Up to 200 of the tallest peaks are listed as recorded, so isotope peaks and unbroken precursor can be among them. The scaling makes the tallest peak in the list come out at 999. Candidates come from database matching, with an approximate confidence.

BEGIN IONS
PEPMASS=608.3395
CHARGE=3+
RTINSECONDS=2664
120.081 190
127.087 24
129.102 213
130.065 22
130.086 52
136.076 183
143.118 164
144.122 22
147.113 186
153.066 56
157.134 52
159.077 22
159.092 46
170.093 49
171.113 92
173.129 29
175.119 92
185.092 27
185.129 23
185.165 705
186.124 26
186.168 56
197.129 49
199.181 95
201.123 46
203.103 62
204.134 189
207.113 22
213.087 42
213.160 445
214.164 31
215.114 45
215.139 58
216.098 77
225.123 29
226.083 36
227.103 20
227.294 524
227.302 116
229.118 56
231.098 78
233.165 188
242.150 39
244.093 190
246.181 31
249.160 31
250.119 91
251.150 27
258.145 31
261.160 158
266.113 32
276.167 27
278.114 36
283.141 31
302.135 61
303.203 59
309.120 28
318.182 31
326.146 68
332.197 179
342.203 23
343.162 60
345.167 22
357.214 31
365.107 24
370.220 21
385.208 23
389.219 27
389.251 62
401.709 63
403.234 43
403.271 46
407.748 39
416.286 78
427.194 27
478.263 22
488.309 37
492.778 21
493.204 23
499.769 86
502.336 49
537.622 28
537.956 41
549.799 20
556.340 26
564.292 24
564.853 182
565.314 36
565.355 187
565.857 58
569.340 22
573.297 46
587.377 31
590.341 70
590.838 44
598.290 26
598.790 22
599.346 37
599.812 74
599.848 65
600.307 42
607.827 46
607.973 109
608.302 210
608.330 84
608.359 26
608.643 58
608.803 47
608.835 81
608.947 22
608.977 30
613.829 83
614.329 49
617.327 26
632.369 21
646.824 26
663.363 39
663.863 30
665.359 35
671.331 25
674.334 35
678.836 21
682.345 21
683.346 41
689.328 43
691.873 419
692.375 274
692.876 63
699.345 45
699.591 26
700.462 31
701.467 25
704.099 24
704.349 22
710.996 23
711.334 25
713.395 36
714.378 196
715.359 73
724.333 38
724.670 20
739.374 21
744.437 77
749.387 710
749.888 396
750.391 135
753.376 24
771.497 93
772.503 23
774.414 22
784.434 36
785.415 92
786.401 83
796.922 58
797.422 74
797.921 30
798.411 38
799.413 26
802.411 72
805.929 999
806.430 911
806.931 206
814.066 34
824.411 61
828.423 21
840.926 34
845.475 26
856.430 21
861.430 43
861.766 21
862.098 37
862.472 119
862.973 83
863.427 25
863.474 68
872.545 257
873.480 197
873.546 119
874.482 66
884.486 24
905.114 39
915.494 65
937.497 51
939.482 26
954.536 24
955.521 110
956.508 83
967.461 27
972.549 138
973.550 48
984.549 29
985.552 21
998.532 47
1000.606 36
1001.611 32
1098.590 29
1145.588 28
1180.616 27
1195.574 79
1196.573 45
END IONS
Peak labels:
  147.113 y1
  204.134 y2
  303.203 y3
  416.286 y4
  984.549 y9
  492.778 y9 2+
  1098.590 y10
  549.799 y10 2+
  613.829 y11 2+
  663.363 y12 2+
  691.873 y13 2+
  749.387 y14 2+
  805.929 y15 2+
  537.622 y15 3+
  862.472 y16 2+
  213.160 b2
  129.102 y1-H2O
  130.086 y1-NH3
  186.124 y2-H2O
  796.922 y15-H2O 2+
  797.422 y15-NH3 2+
  185.165 a2
  342.203 internal LLD
  385.208 internal LDGV
  186.168 a2 iso1
  214.164 b2 iso1
  537.956 y15 3+ iso1
  614.329 y11 2+ iso1
  663.863 y12 2+ iso1
  692.375 y13 2+ iso1
  692.876 y13 2+ iso2
  749.888 y14 2+ iso1
  750.391 y14 2+ iso2
  797.921 y15-NH3 2+ iso1
  806.430 y15 2+ iso1
  806.931 y15 2+ iso2
  862.973 y16 2+ iso1
  863.474 y16 2+ iso2
  985.552 y9 iso1
Proposed peptide: VLLDGVQNPRAEDLVGK [99%]
Mods: none; Formula: C79H135N23O26; Precursor mass error: +1.0 ppm; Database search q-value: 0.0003; From protein: Complement C3 (C3, P01024); Residues: 306-322; Measured neutral mass: 1821.997 Da

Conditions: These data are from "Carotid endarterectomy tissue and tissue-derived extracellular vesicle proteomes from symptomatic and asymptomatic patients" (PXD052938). Sample organism: Homo sapiens. The digest was prepared with trypsin. Instrument used: Orbitrap Exploris 480. Fragmentation used: HCD.